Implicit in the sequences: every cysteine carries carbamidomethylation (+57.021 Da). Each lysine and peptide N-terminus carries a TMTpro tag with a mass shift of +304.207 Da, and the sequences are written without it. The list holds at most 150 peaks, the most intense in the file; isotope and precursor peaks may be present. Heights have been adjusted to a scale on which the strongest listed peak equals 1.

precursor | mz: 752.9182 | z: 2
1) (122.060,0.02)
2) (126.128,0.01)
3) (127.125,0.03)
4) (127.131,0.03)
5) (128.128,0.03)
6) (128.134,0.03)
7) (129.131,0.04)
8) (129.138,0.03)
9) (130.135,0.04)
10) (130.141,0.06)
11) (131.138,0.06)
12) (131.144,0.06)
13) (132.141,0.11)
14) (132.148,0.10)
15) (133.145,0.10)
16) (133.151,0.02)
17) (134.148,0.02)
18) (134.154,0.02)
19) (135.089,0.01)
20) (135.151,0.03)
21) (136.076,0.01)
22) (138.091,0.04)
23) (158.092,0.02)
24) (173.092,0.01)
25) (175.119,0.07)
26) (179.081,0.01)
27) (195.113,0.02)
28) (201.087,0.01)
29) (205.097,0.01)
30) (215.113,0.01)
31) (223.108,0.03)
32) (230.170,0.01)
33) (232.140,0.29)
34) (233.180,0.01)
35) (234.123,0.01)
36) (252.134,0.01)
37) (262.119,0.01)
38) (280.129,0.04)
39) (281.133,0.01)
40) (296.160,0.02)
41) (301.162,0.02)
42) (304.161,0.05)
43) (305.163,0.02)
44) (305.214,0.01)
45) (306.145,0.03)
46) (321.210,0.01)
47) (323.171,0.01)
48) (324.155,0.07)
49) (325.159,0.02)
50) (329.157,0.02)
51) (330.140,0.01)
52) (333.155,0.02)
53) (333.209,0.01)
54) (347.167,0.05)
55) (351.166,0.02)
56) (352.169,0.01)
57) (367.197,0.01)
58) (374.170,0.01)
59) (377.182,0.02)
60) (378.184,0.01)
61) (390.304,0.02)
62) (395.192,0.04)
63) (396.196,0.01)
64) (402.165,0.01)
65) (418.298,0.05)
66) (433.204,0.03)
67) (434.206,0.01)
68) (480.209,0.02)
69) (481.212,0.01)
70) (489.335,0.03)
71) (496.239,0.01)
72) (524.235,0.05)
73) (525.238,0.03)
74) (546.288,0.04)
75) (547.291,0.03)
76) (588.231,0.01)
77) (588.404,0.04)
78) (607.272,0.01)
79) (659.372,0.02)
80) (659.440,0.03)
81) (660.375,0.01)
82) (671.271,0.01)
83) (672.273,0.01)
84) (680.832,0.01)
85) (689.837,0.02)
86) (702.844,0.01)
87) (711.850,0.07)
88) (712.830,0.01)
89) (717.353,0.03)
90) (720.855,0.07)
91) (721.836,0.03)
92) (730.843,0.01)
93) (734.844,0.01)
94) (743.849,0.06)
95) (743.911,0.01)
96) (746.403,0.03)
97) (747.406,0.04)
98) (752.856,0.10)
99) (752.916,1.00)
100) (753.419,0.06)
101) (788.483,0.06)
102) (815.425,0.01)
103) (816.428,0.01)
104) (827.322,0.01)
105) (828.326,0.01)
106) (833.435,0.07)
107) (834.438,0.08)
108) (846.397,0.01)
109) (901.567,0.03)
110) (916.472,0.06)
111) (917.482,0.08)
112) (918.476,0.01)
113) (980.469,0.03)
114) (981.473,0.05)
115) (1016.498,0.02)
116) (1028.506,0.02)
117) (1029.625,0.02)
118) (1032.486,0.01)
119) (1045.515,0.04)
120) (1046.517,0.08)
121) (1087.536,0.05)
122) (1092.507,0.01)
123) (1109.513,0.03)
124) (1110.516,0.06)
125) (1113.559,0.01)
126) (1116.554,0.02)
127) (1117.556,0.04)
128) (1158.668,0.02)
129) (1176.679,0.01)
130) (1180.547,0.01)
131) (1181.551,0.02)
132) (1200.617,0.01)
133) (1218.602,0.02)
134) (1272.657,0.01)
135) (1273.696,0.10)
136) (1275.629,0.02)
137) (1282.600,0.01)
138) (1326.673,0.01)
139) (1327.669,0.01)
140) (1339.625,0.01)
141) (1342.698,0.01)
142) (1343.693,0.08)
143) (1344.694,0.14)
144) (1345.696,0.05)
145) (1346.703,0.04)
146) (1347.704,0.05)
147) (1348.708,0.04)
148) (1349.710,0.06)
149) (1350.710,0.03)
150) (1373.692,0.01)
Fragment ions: 126.128 (tag reporter), 127.125 (tag reporter), 127.131 (tag reporter), 128.128 (tag reporter), 128.134 (tag reporter), 129.131 (tag reporter), 129.138 (tag reporter), 130.135 (tag reporter), 130.141 (tag reporter), 131.138 (tag reporter), 131.144 (tag reporter), 132.141 (tag reporter), 132.148 (tag reporter), 133.145 (tag reporter), 133.151 (tag reporter), 134.148 (tag reporter), 134.154 (tag reporter), 135.151 (tag reporter), 158.092 (y1-NH3), 175.119 (y1), 215.113 (y2-NH3), 232.140 (y2), 305.214 (whole tag), 329.157 (y3-H2O), 330.140 (y3-NH3), 347.167 (y3), 390.304 (a1), 418.298 (b1), 489.335 (b2), 588.404 (b3), 659.440 (b4), 717.353 (y6), 743.911 (parent-H2O++), 752.916 (parent++), 753.419 (parent++ isotope), 788.483 (b5), 846.397 (y7), 901.567 (b6), 1016.498 (y9), 1029.625 (b7), 1087.536 (y10), 1158.668 (b8), 1273.696 (b9)
Call: LAVAELQEN(+0.98)GR [99%]
PTMs: deamidation on N9 | Monoisotopic mass: 1503.8218 Da | Explained intensity: 50% | Bond coverage: 10 of 10 | Observed mass: 1503.822 Da | Stretches of unproven order: none

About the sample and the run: The sample derives from Mus musculus. Sample conditions: extract: streptavidin-enriched biotinylated proteins; fraction: fraction 2. enzyme=trypsin. Ions fragmented via HCD.